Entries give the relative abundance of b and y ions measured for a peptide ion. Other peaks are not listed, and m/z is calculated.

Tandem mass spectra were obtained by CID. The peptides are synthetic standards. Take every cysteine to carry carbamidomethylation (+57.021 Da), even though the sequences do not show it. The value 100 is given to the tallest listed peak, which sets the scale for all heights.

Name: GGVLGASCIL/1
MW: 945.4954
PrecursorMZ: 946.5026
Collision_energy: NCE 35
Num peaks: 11
327.203 1 b4
455.261 8 b6
492.249 11 y4
542.293 10 b7
563.286 2 y5
620.307 23 y6
702.324 23 b8
733.391 26 y7
815.408 100 b9
832.460 4 y8
889.481 1 y9

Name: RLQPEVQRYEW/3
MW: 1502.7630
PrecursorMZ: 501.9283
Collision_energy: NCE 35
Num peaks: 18
205.097 18 y1
270.192 1 b2
312.677 10 b5++
334.140 2 y2
362.211 10 b6++
391.185 4 y5++
398.251 17 b3
426.240 3 b7++
440.719 6 y6++
553.767 10 y8++
585.823 11 b9++
624.346 13 b5
650.344 100 b10++
653.304 6 y4
674.338 2 y10++
723.415 3 b6
781.363 12 y5
880.431 7 y6

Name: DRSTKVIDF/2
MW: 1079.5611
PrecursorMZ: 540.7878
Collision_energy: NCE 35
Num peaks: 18
166.086 6 y1
272.135 4 b2
281.113 33 y2
311.184 1 y5++
344.193 8 b6++
359.167 1 b3
394.197 7 y3
400.735 53 b7++
458.248 86 b8++
460.215 8 b4
483.274 100 y8++
493.266 3 y4
588.310 23 b5
621.361 2 y5
687.378 36 b6
800.462 39 b7
809.440 4 y7
915.489 2 b8

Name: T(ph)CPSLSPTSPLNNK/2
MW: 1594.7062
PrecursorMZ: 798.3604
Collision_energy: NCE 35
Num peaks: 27
261.156 5 y2
342.052 8 b2
375.199 12 y3
387.211 1 y7++
435.738 2 y8++
479.254 1 y9++
488.283 5 y4
526.137 2 b4
535.796 1 y10++
585.336 41 y5
627.838 100 y12++
639.221 8 b5
672.367 16 y6
707.853 20 y13++
726.253 12 b6
773.415 3 y7
870.468 83 y8
924.353 2 b8
957.500 78 y9
1011.385 8 b9
1070.584 7 y10
1108.438 2 b10
1157.616 7 y11
1221.522 1 b11
1254.669 38 y12
1335.565 2 b12
1449.608 2 b13

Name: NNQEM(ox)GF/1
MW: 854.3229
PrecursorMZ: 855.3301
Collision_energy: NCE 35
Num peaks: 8
357.152 15 b3
370.143 17 y3
486.194 69 b4
499.186 21 y4
627.244 45 y5
633.230 100 b5
690.251 44 b6
741.287 32 y6

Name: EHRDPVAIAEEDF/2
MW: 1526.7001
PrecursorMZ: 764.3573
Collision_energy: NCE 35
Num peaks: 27
267.109 3 b2
281.113 3 y2
403.201 5 b7++
410.156 8 y3
423.210 5 b3
459.743 3 b8++
538.237 31 b4
539.198 19 y4
559.783 21 b10++
610.235 29 y5
624.304 34 b11++
631.307 8 y11++
635.290 18 b5
681.818 100 b12++
699.836 42 y12++
723.320 31 y6
734.358 45 b6
794.357 15 y7
805.395 19 b7
893.425 6 y8
918.479 68 b8
989.516 18 b9
990.478 24 y9
1105.505 6 y10
1118.559 15 b10
1261.606 8 y11
1362.628 2 b12

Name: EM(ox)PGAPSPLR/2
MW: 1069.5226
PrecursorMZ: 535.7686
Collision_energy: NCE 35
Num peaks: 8
277.085 19 b2
385.256 5 y3
397.730 62 y8++
502.197 11 b5
569.341 100 y5
640.378 4 y6
697.399 1 y7
794.452 60 y8

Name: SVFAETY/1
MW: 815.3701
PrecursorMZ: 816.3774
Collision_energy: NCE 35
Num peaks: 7
334.176 7 b3
405.213 14 b4
412.171 5 y3
483.209 7 y4
534.256 41 b5
630.277 31 y5
635.304 100 b6

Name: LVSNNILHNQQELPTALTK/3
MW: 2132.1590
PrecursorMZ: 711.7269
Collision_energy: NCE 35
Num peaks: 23
213.160 4 b2
315.695 2 y6++
500.787 2 y9++
567.307 4 b10++
630.382 53 y6
631.336 41 b11++
641.362 24 b6
690.367 14 y12++
695.857 20 b12++
743.466 27 y7
746.910 25 y13++
752.399 31 b13++
803.452 4 y14++
860.473 10 y15++
872.509 25 y8
886.968 2 b16++
891.505 2 b8
917.495 14 y16++
943.510 10 b17++
961.010 100 y17++
1000.567 8 y9
1010.545 6 y18++
1133.606 4 b10

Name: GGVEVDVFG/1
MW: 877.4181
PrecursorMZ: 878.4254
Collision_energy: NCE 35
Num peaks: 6
442.230 4 b5
536.271 2 y5
557.257 11 b6
656.325 100 b7
803.393 93 b8
821.404 3 y8

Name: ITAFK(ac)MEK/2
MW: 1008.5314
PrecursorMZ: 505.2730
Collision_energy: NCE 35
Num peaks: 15
147.113 1 y1
215.139 22 b2
276.155 4 y2
286.176 2 b3
398.207 8 y6++
407.196 5 y3
433.245 2 b4
448.731 5 y7++
577.301 9 y4
603.350 3 b5
724.370 21 y5
734.391 4 b6
795.407 100 y6
863.433 6 b7
896.455 19 y7

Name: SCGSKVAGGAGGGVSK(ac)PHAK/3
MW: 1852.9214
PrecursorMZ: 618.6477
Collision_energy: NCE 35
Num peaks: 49
218.150 4 y2
248.070 4 b2
260.613 1 b5++
305.091 1 b3
311.687 3 y5++
345.666 2 b7++
355.209 14 y3
374.176 3 b8++
392.123 2 b4
402.687 5 b9++
404.737 9 y7++
433.248 10 y8++
438.206 5 b10++
452.262 52 y4
461.759 15 y9++
466.716 7 b11++
490.270 15 y10++
495.227 9 b12++
520.218 9 b5
523.738 21 b13++
525.788 11 y11++
554.299 10 y12++
573.272 31 b14++
582.810 15 y13++
622.367 3 y5
667.862 6 y15++
690.324 11 b7
701.841 9 b16++
709.399 100 y6
731.910 4 y16++
747.345 10 b8
750.367 1 b17++
775.426 6 y17++
804.367 34 b9
808.468 19 y7
818.897 14 b18++
854.415 11 b19++
865.489 12 y8
875.404 13 b10
883.952 2 y19++
922.510 7 y9
932.425 7 b11
979.532 7 y10
989.447 8 b12
1046.468 11 b13
1050.569 3 y11
1107.591 3 y12
1145.537 3 b14
1232.569 1 b15